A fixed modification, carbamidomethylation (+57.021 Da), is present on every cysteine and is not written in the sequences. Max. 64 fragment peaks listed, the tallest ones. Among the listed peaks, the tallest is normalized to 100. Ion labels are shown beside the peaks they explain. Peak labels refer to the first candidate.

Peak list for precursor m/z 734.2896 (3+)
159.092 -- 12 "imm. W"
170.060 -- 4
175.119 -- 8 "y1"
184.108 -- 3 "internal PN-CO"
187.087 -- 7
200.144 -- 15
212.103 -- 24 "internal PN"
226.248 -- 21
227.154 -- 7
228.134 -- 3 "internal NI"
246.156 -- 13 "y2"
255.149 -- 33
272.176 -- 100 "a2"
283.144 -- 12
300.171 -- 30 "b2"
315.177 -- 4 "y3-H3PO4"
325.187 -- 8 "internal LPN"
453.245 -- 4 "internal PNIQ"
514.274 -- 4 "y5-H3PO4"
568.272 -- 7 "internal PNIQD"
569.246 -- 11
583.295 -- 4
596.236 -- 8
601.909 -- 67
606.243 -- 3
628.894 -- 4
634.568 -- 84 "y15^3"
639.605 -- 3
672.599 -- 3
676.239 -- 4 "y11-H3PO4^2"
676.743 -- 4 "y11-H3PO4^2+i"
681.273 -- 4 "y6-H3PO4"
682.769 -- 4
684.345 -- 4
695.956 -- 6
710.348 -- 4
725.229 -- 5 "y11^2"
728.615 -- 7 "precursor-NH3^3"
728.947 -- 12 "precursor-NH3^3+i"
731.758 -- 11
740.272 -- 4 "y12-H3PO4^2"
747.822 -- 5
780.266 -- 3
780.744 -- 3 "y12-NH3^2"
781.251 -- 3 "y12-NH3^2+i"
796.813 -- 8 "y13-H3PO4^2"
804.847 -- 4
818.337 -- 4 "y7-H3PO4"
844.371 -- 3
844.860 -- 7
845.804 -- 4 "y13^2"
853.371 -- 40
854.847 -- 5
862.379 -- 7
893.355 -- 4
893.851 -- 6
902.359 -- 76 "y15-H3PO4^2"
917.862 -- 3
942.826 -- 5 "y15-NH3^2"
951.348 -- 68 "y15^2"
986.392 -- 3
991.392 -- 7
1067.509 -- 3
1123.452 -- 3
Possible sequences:
1. WLPNIQDCEEHS[+79.9663]AQS[+79.9663]AR	confident
Modifications: phosphorylation on S12 and phosphorylation on S15
Intensity explained: 61%
Cleavages seen: 5 of 16
Observed mass: 2199.847 Da

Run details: organism=Arabidopsis thaliana. Sample details: strain: Col-0; genotype: wild type; material: root; treatment: abscisic acid (ABA); dose: 50 µM; time: 0 min; extract: phosphopeptide enrichment (HAMMOC). Cleavage enzyme: trypsin. Spectra from Q Exactive, fragmentation method HCD.